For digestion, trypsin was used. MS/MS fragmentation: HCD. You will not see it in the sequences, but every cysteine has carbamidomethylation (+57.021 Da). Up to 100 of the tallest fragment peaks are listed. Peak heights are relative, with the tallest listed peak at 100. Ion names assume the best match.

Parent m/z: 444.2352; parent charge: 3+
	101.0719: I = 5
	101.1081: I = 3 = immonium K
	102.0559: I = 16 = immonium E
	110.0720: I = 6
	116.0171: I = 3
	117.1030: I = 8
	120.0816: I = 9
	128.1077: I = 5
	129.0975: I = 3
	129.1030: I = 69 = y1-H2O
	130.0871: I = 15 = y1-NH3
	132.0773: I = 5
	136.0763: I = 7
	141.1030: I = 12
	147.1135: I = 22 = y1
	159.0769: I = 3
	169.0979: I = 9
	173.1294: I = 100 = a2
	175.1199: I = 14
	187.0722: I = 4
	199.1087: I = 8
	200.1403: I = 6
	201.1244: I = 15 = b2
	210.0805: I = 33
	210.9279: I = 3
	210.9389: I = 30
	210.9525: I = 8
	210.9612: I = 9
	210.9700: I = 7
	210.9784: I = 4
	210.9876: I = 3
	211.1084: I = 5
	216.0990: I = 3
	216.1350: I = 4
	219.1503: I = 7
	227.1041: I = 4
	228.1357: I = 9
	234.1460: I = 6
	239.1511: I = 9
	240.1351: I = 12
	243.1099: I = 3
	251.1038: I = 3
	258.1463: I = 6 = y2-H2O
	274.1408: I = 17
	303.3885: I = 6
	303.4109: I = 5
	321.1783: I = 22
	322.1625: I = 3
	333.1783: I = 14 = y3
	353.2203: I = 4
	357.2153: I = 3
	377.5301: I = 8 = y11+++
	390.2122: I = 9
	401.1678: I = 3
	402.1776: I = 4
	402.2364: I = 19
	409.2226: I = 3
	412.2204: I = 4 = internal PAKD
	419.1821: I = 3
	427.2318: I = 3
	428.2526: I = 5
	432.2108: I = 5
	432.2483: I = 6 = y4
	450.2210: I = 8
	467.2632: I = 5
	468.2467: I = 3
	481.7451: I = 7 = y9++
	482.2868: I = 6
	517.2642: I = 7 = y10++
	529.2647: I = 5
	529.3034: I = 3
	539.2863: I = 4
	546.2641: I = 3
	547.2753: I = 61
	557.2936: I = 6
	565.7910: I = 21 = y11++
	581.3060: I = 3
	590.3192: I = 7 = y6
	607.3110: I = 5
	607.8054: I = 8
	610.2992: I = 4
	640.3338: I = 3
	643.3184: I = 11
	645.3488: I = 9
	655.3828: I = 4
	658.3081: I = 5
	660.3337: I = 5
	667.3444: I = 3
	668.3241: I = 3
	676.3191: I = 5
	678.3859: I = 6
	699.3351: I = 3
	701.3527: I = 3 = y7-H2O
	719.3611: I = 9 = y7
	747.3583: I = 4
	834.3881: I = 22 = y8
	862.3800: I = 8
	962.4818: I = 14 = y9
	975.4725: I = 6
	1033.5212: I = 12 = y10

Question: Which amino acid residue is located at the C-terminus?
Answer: The residue is lysine (K).

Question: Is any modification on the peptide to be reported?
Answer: The answer is no.

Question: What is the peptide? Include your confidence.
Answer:
* SLPAKDEGTVGEK 99%
Further peaks fit a co-eluting peptide: VQKLDAEPESSK (3+), giving b2 228.14, y2 234.15, y3 321.18, y4 450.22, y5 547.28, b6 655.38, y6 676.32, y7 747.36, y8 862.38, y9 975.47